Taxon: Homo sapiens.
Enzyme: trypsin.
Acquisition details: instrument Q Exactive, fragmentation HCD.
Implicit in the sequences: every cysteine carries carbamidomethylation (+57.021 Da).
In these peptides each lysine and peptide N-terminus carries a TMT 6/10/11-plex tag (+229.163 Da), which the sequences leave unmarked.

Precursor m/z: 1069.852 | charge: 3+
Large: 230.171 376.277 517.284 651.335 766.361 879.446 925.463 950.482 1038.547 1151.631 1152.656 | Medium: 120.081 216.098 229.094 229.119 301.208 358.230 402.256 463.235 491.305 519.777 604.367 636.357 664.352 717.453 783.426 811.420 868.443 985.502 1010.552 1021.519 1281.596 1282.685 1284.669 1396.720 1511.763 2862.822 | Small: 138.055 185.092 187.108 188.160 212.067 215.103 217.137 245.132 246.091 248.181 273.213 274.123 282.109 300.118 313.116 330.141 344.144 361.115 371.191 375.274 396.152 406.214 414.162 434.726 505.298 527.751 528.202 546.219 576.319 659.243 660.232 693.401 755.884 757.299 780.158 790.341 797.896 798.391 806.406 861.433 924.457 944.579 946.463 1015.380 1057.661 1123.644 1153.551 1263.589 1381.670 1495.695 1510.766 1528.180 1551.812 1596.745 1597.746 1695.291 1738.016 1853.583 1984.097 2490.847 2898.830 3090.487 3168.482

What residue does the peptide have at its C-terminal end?
K, that is, lysine.

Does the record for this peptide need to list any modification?
The answer is no.

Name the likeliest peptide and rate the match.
{"ATDFFGGILMNNTTDVEMAAIDCDK": "confident"}

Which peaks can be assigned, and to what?
376.277 -> y1 | 925.463 -> b7 | 1038.547 -> b8 | 766.361 -> y4 | 1151.631 -> b9 | 230.171 -> intact tag | 517.284 -> b3 | 651.335 -> y3 | 950.482 -> y6 | 879.446 -> y5 | 664.352 -> b4 | 811.420 -> b5 | 1021.519 -> y7 | 868.443 -> b6 | 1010.552 -> a8 | 491.305 -> y2 | 1281.596 -> y9 | 1396.720 -> b11 | 120.081 -> Imm-F | 216.098 -> internal NT | 783.426 -> a5 | 229.094 -> internal NN | 402.256 -> b2 | 229.119 -> internal VE | 301.208 -> b1 | 636.357 -> a4 | 246.091 -> internal MN | 1123.644 -> a9 | 330.141 -> internal NNT | 1495.695 -> y11 | 274.123 -> internal MAA | 1597.746 -> y12 iso1 | 1510.766 -> b12 | 1263.589 -> y9-H2O | 245.132 -> internal LM | 187.108 -> internal DV-CO | 273.213 -> a1 | 1596.745 -> y12 | 215.103 -> internal DV | 371.191 -> internal AAID | 344.144 -> internal DVE | 861.433 -> y5-H2O | 217.137 -> internal LM-CO

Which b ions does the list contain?
b1, b2, b3, b4, b5, b6, b7, b8, b9, b11 and b12.

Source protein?
Protein transport protein Sec24D (SEC24D, O94855), residues 701 to 725.

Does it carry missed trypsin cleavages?
No.

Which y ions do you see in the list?
y1, y2, y3, y4, y5, y6, y7, y9, y11 and y12.